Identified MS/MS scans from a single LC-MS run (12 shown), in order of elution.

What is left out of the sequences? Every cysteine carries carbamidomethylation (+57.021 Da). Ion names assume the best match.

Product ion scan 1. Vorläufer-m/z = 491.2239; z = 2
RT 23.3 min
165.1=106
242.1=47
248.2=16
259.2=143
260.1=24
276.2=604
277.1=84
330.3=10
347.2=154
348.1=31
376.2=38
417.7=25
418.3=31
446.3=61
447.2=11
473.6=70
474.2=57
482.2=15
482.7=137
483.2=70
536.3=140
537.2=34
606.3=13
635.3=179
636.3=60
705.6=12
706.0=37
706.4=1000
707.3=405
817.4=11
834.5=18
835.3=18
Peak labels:
376.2  y4
536.3  y5 +C
635.3  y6 +V
706.4  y7 +A
417.7  y8^2 +Q
276.2  b2 +FQ
347.2  b3 +A
446.3  b4 +V
606.3  b5 +C
259.2  b2-NH3
248.2  a2
447.2  b4 isotope
537.2  y5 isotope
636.3  y6 isotope
707.3  y7 isotope
Top candidate: FQAVCGGDK
Reliability: confident
Lower-ranked matches: nothing close

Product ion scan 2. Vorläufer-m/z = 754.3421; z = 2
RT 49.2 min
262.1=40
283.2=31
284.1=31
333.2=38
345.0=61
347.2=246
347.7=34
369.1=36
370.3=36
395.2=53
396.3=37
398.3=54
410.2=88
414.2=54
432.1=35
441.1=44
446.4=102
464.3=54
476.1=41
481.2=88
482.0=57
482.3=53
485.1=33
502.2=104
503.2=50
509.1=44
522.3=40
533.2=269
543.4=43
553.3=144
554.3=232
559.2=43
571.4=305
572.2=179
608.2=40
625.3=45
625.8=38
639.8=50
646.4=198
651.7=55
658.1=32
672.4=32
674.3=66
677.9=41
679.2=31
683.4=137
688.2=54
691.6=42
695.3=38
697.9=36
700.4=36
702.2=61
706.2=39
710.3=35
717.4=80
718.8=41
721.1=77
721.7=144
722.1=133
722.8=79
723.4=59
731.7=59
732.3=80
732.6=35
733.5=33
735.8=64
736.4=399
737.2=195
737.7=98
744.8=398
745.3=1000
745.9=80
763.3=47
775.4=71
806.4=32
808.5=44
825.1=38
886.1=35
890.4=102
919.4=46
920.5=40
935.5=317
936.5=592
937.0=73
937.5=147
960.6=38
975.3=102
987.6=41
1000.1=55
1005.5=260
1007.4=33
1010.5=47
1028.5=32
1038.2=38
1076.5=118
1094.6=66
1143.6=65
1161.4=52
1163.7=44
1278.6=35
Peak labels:
347.2  y3 +TAR
446.4  y4 +V
533.2  y5 +S
646.4  y6 +L
775.4  y7 +E
890.4  y8 +D
1005.5  y9 +D
1076.5  y10 +A
1278.6  y12 +DS
683.4  y13^2 +S
432.1  b5
975.3  b10
1161.4  b12 +SV
414.2  b5-H2O
745.3  p-H2O^2
Top candidate: AASDSADDELSVTAR
Reliability: confident
Lower-ranked matches: nothing close

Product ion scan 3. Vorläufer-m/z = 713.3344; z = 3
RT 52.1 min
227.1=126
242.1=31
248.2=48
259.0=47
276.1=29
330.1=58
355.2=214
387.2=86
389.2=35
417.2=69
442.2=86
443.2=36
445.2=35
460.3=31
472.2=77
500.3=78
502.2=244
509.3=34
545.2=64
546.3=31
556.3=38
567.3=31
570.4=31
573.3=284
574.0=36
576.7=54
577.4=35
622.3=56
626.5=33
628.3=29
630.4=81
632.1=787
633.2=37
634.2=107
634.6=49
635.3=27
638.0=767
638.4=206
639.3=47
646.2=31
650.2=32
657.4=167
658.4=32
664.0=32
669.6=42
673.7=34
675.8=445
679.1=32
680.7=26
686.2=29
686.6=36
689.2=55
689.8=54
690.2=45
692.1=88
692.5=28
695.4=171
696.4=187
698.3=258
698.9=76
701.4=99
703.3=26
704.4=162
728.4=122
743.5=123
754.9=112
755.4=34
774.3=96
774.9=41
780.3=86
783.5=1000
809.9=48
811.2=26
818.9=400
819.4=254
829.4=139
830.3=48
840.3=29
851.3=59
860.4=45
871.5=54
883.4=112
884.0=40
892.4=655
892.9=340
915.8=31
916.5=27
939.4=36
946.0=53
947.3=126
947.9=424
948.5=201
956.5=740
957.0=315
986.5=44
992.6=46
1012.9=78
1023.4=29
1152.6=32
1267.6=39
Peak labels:
248.2  y2 +TK
442.2  y4 +GH
570.4  y5 +Q
657.4  y6 +S
728.4  y7 +A
829.4  y8 +T
992.6  y9 +Y
1152.6  y10 +C
1267.6  y11 +D
634.2  y11^2
698.3  y12^2 +Q
754.9  y13^2 +I
783.5  y14^2 +G
818.9  y15^2 +A
892.4  y16^2 +M(+15.99)
956.5  y17^2 +Q
638.0  y17^3
675.8  y18^3 +L
227.1  b2 +IL
355.2  b3 +Q
502.2  b4 +M(+15.99)
573.3  b5 +A
630.4  b6 +G
743.5  b7 +I
871.5  b8 +Q
986.5  b9 +D
946.0  b17^2
774.3  y14-H2O^2
883.4  y16-H2O^2
556.3  b5-NH3
658.4  y6 isotope
830.3  y8 isotope
Top candidate: ILQM(+15.99)AGIQDCYTASQGHTK
Reliability: confident
Lower-ranked matches: nothing close

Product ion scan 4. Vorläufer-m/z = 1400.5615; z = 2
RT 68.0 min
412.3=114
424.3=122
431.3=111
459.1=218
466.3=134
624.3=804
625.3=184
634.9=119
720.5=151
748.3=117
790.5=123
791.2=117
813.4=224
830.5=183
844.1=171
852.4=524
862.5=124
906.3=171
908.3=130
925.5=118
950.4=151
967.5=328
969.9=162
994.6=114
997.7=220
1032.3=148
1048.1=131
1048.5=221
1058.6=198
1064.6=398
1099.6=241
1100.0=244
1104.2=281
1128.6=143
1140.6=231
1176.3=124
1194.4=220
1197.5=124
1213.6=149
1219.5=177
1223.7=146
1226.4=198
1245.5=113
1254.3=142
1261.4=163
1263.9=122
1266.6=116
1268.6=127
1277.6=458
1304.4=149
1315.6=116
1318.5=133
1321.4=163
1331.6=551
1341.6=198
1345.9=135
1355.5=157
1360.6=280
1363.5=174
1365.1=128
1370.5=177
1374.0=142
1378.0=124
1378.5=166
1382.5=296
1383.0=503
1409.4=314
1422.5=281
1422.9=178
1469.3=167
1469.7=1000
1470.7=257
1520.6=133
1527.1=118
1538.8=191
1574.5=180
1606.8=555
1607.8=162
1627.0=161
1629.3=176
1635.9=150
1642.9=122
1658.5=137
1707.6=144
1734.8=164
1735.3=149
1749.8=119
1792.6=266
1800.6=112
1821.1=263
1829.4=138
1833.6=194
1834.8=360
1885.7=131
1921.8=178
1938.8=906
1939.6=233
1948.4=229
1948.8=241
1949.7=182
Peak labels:
466.3  y4
624.3  y6 +SA
852.4  y8 +ID
967.5  y9 +D
1355.5  y12 +ECV
1469.7  y14 +GG
1606.8  y15 +H
1734.8  y16 +Q
1938.8  y18 +GF
969.9  y18^2
1099.6  y21^2 +GSD
1194.4  b12
1331.6  b13 +H
1833.6  b18
1948.8  b19 +D
1921.8  y18-NH3
1370.5  b14-H2O
1360.6  a14
1048.5  y10-H2O or b11-H2O
625.3  y6 isotope
1470.7  y14 isotope
1607.8  y15 isotope
1949.7  b19 isotope
Top candidate: GTDEAEGSDGFQHGGECVDIDSASMTK
Reliability: confident
Lower-ranked matches: nothing close

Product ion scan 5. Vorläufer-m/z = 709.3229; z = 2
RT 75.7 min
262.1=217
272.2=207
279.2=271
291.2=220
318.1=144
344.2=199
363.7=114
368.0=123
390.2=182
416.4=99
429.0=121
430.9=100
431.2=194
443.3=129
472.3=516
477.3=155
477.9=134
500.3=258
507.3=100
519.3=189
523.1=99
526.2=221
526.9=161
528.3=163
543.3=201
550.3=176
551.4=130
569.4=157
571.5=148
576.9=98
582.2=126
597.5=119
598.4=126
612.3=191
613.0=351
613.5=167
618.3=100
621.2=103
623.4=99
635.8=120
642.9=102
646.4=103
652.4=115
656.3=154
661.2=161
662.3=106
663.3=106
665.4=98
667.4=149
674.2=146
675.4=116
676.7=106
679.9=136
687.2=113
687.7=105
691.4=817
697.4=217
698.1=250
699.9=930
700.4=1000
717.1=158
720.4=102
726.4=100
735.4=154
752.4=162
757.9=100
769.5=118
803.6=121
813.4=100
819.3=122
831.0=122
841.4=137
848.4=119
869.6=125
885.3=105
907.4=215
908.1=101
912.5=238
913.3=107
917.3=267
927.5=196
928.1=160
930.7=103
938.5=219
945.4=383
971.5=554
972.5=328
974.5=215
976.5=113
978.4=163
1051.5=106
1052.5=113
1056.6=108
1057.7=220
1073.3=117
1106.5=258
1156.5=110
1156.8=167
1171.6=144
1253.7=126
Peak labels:
291.2  y3 +SGK
390.2  y4 +V
752.4  y7 +FNT
1057.7  y10 +SSM
1156.8  y11 +V
262.1  b2 +NM(+15.99)
813.4  b7
927.5  b8 +N
344.2  b3-NH3
431.2  b4-NH3
507.3  a5
700.4  p-H2O^2
Top candidate: NM(+15.99)VSSMFNTVSGK
Reliability: fairly confident
Lower-ranked matches: NMVSSM(+15.99)FNTVSGK - doubtful

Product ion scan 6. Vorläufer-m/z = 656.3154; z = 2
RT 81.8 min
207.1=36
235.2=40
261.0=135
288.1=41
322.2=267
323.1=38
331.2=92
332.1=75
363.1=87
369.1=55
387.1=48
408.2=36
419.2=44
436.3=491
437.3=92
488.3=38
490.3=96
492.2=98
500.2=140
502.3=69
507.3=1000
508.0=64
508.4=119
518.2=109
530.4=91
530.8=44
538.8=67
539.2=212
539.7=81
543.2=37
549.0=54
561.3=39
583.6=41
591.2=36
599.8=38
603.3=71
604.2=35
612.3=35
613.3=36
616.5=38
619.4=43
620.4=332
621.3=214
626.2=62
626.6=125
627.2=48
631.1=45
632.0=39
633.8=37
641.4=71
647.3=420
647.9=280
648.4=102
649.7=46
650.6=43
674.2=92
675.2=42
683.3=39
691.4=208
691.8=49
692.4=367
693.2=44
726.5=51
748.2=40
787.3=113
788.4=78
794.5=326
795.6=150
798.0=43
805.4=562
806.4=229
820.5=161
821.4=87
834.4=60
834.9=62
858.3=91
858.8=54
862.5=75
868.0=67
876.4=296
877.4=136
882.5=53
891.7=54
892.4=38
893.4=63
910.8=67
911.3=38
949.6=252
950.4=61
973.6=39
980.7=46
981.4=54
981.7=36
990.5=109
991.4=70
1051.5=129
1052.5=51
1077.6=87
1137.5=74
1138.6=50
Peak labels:
322.2  y2 +FR
436.3  y3 +N
507.3  y4 +A
620.4  y5 +I
691.4  y6 +A
820.5  y7 +E
949.6  y8 +E
1077.6  y9 +Q
539.2  y9^2
235.2  b2 +SF
363.1  b3 +Q
492.2  b4 +E
621.3  b5 +E
692.4  b6 +A
805.4  b7 +I
876.4  b8 +A
990.5  b9 +N
1137.5  b10 +F
419.2  y3-NH3
490.3  y4-NH3
530.4  y9-H2O^2
674.2  b6-H2O
787.3  b7-H2O
207.1  a2
647.3  p-H2O^2
437.3  y3 isotope
675.2  b6-H2O isotope
693.2  b6 isotope
806.4  b7 isotope
821.4  y7 isotope
877.4  b8 isotope
991.4  b9 isotope
1138.6  b10 isotope
Top candidate: SFQEEAIANFR
Reliability: confident
Lower-ranked matches: nothing close

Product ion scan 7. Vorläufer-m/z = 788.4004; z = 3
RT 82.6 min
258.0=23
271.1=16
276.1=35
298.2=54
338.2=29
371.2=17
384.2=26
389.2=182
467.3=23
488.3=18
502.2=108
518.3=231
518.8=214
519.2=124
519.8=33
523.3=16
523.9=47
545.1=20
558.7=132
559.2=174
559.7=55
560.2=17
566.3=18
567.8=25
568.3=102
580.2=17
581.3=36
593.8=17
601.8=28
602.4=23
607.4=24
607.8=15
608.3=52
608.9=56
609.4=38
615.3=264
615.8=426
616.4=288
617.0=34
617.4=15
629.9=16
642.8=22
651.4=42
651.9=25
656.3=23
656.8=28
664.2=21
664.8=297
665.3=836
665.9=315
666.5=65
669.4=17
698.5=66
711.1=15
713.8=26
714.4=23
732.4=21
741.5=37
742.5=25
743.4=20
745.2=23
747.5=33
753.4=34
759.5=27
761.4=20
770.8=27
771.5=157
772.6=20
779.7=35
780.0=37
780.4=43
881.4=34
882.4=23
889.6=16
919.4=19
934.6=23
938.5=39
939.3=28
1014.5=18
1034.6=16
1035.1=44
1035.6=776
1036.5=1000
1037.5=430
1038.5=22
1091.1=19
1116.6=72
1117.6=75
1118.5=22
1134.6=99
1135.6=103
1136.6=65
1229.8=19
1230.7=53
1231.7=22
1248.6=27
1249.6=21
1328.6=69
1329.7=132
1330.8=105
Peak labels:
338.2  y2 +YR
467.3  y3 +E
881.4  y7
938.5  y8 +G
1035.6  y9 +P
518.3  y9^2
1134.6  y10 +V
559.2  b11^2
615.8  b12^2 +I
1328.6  b13 +V
665.3  b13^2
1117.6  y10-NH3
882.4  y7 isotope
939.3  y8 isotope
1118.5  y10-NH3 isotope
Top candidate: ALHDQPVVNAAIVPGGDEIEYR
Reliability: confident
Lower-ranked matches: nothing close

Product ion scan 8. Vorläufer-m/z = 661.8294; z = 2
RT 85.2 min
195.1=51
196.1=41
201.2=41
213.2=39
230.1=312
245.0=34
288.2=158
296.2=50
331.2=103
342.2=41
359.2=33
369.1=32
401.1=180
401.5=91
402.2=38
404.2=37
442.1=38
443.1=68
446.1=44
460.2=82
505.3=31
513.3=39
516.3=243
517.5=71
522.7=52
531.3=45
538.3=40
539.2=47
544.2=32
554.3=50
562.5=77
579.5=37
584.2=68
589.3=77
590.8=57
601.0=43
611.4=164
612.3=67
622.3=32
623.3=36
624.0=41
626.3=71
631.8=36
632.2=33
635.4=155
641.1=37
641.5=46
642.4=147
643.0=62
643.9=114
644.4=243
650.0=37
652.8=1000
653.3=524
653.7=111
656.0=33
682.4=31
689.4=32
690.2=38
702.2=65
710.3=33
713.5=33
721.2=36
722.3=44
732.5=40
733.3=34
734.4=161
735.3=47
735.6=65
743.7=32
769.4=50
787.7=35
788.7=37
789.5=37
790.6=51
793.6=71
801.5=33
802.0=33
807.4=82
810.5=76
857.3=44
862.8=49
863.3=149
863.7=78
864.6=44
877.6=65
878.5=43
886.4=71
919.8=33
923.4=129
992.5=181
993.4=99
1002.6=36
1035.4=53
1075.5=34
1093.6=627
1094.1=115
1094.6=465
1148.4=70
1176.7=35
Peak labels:
288.2  y2 +LR
401.5  y3 +I
516.3  y4 +D
734.4  y6 +AF
863.3  y7 +E
992.5  y8 +E
1093.6  y9 +T
611.4  y10^2 +Q
230.1  b2 +TQ
331.2  b3 +T
460.2  b4 +E
589.3  b5 +E
807.4  b7 +AF
1035.4  b9 +DI
213.2  b2-NH3
442.1  b4-H2O
642.4  b6-H2O
652.8  p-H2O^2
517.5  y4 isotope
735.3  y6 isotope
993.4  y8 isotope
Top candidate: TQTEEAFDILR
Reliability: confident
Lower-ranked matches: nothing close

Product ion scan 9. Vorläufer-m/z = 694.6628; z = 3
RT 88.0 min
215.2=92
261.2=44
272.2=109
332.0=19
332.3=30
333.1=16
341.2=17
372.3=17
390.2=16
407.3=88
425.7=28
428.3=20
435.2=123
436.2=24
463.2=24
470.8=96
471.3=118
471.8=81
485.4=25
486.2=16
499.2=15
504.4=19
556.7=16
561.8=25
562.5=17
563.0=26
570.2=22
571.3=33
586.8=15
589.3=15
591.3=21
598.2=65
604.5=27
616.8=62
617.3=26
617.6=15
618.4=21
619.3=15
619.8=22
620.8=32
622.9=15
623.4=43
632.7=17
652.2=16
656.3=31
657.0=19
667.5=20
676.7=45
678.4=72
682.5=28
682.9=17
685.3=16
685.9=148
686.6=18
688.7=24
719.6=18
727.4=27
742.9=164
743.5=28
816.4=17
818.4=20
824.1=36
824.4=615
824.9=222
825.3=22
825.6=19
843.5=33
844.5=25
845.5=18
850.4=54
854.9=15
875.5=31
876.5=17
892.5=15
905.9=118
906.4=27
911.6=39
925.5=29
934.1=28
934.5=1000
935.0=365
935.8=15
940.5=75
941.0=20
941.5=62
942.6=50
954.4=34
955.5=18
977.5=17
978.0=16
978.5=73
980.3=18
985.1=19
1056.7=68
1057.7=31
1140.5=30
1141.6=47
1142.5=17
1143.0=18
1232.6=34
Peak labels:
407.3  y3 +LM(+15.99)K
678.4  y12^2
742.9  y13^2 +E
824.4  y14^2 +Y
905.9  y15^2 +Y
934.5  y16^2 +G
215.2  b2 +DV
272.2  b3 +G
435.2  b4 +Y
598.2  b5 +Y
727.4  b6 +E
911.6  y8-H2O
436.2  b4 isotope
Top candidate: DVGYYEDTPLSLNHALM(+15.99)K
Reliability: fairly confident
Lower-ranked matches: nothing close

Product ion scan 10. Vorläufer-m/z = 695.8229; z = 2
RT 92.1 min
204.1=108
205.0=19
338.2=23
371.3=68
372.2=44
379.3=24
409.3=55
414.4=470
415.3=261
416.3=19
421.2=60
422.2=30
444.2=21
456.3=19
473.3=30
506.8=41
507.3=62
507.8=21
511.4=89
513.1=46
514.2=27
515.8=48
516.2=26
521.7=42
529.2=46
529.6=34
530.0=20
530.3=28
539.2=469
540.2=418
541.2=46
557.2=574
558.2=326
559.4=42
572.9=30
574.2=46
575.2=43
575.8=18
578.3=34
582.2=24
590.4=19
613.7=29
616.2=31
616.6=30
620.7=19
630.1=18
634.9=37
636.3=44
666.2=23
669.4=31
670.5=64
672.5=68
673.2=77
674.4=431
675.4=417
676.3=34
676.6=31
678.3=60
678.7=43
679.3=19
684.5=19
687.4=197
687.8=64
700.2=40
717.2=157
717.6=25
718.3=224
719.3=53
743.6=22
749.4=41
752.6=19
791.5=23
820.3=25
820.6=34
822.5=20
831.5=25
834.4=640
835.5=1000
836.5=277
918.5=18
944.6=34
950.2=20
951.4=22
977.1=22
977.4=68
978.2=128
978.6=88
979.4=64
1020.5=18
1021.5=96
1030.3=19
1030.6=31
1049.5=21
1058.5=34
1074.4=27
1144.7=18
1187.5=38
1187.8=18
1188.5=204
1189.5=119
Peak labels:
204.1  y2 +GK
414.4  y4 +PI
674.4  y6 +PY
834.4  y7 +C
371.3  b4
557.2  b5 +W
717.2  b6 +C
977.4  b8 +PY
1074.4  b9 +P
1187.5  b10 +I
539.2  b5-H2O
700.2  b6-NH3
529.2  a5
Top candidate: (-17.03)-QTGTWCPYPIGK
Reliability: confident
Lower-ranked matches: nothing close

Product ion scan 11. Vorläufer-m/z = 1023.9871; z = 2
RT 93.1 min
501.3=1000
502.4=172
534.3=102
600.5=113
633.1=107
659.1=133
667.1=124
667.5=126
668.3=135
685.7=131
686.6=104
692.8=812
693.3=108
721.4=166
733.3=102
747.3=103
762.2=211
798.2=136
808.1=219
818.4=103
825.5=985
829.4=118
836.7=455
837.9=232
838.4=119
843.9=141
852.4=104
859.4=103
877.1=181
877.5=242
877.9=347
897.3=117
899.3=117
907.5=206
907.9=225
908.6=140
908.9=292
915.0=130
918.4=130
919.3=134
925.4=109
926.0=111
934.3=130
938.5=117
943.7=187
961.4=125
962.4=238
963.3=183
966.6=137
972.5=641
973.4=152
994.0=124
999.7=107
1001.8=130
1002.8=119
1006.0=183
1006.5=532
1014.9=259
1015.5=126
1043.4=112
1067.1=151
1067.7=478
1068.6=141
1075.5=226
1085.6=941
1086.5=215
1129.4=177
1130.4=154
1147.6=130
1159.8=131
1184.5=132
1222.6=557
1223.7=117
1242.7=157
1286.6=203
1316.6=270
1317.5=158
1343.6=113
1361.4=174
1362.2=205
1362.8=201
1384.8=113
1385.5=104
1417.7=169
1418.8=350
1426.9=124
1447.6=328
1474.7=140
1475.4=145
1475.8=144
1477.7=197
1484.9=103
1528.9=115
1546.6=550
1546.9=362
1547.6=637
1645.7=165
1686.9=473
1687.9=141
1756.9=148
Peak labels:
501.3  y5
600.5  y6 +V
836.7  y8 +HV
1242.7  y11 +GYW
1343.6  y12 +T
633.1  b6
1447.6  b13
1546.6  b14 +V
1756.9  b16 +PL
1014.9  p-H2O^2
502.4  y5 isotope
Top candidate: SSDLDDATGYWHVVPLSGK
Reliability: fairly confident
Lower-ranked matches: nothing close

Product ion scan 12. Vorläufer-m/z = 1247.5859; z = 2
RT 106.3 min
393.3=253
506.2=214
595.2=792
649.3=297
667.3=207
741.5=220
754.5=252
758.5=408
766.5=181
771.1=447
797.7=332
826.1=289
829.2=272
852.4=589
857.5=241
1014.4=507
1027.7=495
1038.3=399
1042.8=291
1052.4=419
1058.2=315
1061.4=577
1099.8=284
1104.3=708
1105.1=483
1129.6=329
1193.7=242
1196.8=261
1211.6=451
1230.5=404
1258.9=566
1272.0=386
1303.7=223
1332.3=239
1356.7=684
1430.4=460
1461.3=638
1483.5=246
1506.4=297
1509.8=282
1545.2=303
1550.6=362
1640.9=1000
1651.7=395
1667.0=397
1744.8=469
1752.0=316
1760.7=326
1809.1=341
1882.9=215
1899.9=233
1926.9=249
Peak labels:
595.2  y5
1509.8  y14
1640.9  y15 +M
741.5  b7
1430.4  b14
1899.9  b18
506.2  y4-H2O
1882.9  b18-NH3
Top candidate: DVNLQGNLMEGSGDDLQLAYDVK
Reliability: fairly confident
Lower-ranked matches: nothing close

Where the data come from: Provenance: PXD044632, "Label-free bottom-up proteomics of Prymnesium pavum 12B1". Organism: Prymnesium parvum. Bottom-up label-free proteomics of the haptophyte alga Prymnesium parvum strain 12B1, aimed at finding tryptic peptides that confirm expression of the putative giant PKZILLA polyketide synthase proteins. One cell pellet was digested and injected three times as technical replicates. The peptides come from proteins digested with trypsin. MS/MS on Orbitrap Fusion, fragmentation by CID. Fragment tolerance: 0.5 m/z.